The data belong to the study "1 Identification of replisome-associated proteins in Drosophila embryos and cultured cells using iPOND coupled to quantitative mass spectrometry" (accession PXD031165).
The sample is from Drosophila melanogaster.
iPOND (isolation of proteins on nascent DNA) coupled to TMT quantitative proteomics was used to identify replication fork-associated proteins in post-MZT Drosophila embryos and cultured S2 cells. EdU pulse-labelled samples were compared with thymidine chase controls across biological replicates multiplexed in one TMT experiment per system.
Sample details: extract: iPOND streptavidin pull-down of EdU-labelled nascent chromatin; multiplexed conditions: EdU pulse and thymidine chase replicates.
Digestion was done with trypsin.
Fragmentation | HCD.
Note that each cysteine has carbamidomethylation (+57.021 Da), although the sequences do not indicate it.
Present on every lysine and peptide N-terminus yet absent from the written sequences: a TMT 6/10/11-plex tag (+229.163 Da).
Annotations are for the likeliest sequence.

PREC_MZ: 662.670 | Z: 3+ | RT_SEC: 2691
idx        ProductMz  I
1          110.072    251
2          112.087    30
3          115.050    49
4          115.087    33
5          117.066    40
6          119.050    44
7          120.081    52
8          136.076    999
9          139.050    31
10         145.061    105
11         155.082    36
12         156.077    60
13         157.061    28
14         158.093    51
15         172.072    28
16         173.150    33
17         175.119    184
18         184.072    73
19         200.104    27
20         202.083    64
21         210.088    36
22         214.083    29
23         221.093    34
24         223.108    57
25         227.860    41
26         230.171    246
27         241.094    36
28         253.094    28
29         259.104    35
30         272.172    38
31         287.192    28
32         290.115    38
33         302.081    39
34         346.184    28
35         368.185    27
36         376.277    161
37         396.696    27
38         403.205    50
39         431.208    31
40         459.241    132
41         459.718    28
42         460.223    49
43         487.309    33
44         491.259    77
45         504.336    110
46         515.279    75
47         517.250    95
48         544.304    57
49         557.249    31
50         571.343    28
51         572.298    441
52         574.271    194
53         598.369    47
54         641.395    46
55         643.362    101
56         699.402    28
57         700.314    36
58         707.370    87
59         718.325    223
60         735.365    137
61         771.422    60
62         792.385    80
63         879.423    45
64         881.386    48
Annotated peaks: y1 (376.28) | y2 (504.34) | y3 (641.40) | b1 (287.19) | b3 (459.24) | b5 (643.36) | b6 (771.42) | y2-NH3 (487.31) | H immonium (110.07) | intact tag (230.17)
Interpretation: GGDLAQESQDDHQK (99%)
Mods: only the fixed ones
Molecular formula: C76[13C]8H134N22[15N]2O31
Theoretical neutral mass: 1984.9856 Da
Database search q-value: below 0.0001
Species: Drosophila melanogaster
Observed mass: 1984.988 Da